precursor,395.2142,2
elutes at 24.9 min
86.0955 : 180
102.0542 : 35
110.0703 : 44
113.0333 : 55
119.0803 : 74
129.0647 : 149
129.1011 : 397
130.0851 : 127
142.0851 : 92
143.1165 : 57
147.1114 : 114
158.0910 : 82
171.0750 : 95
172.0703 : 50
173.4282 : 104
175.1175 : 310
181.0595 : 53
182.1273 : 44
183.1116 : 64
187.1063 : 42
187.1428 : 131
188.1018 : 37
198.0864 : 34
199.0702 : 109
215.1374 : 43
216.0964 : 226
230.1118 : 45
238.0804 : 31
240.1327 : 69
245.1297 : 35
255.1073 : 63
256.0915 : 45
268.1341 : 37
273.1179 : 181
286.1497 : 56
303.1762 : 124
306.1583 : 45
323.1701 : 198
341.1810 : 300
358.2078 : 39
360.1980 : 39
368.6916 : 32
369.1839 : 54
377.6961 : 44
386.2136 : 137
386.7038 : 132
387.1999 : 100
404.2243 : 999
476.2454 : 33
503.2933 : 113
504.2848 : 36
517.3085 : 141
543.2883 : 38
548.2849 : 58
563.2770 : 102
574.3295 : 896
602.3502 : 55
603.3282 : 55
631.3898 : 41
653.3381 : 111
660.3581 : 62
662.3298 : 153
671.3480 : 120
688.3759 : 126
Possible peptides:
1) TNGITQR: 0.99
Precursor mass error: -0.3 ppm
Intensity explained: 57%
Precursor neutral mass: 788.414 Da
Residues whose order the peaks leave open: none
Matched peaks:
- imm L/I, 86.0955
- y1-NH3, 158.0910
- internal NG, 172.0703
- y1, 175.1175
- internal IT-CO, 187.1428
- a2, 188.1018
- b2-H2O, 198.0864
- b2-NH3, 199.0702
- internal IT, 215.1374
- b2, 216.0964
- internal TQ, 230.1118
- b3-H2O, 255.1073
- b3-NH3, 256.0915
- b3, 273.1179
- y2-NH3, 286.1497
- y2, 303.1762
- prec-H2O++, 386.2136
- prec-NH3++, 386.7038
- y3-NH3, 387.1999
- y3, 404.2243
- y4, 517.3085
- y5, 574.3295
- y6-NH3, 671.3480
- y6, 688.3759

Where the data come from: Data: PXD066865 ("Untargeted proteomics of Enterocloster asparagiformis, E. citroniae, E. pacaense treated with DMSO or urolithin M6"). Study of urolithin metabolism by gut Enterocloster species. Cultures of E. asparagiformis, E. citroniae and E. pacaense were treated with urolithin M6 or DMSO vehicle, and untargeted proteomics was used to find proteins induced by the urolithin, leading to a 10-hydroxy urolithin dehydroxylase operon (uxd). The sample: material: cell lysate; treatment: vehicle (DMSO); time: 4 h. The protein sample was treated with trypsin for digestion. Spectra from Orbitrap Fusion.